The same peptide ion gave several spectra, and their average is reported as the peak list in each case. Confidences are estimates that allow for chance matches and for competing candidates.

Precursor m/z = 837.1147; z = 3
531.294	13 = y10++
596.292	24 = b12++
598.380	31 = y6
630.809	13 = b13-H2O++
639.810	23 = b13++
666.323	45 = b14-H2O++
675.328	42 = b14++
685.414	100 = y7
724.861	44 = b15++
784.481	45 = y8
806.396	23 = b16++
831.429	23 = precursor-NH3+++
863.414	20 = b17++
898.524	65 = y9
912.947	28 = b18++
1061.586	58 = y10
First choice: ITGDPSVHN[+0.9840]GVISAVYNVSPVALAK (confidence 90%)
Calculated monoisotopic mass: 2508.3224 Da; Intensity explained: 100%; Order not fixed by the main ion series: I1-I12, P20-K25

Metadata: Taxonomy: Zea mays. Spectra were acquired by CID fragmentation.